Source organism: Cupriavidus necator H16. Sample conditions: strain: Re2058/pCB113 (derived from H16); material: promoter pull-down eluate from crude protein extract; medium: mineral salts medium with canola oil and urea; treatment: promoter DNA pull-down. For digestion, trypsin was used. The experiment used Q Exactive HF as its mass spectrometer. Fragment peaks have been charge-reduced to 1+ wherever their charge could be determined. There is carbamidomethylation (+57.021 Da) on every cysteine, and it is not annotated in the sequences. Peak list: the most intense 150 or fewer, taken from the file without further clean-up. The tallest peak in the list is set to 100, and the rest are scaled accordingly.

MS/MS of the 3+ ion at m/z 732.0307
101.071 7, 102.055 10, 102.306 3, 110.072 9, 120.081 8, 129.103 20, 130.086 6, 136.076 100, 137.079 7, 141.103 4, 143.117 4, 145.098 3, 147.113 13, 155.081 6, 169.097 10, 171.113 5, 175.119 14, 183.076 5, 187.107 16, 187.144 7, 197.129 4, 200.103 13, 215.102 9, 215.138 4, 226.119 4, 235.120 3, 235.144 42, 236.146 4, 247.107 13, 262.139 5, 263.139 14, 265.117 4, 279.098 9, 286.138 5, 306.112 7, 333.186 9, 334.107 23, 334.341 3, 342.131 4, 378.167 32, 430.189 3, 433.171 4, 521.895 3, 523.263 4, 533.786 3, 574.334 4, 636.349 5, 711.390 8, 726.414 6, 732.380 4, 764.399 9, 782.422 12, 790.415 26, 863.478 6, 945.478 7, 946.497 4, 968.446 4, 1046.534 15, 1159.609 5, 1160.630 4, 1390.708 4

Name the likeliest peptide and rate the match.
VYDVAQETELTYAHQLSAR - firm, 99%

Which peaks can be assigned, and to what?
* 175.12 = y1
* 333.19 = y3
* 574.33 = y5
* 711.39 = y6
* 782.42 = y7
* 945.48 = y8
* 1046.53 = y9
* 1159.61 = y10
* 263.14 = b2
* 378.17 = b3
* 764.40 = y7-H2O
* 235.14 = a2
* 143.12 = internal VA-CO
* 171.11 = internal VA
* 187.11 = internal DV-CO
* 187.14 = internal LT-CO
* 197.13 = internal LT-H2O
* 200.10 = internal AQ
* 215.10 = internal DV
* 215.14 = internal LT
* 247.11 = internal TY-H2O
* 265.12 = internal TY
* 279.10 = internal YD
* 286.14 = internal DVA
* 430.19 = internal AQET
* 101.07 = immonium Q
* 102.06 = immonium E
* 110.07 = immonium H
* 136.08 = immonium Y
* 137.08 = immonium Y iso1
* 236.15 = a2 iso1

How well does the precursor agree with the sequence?
Compared with the calculated m/z (732.0307), the error amounts to 0.0 ppm.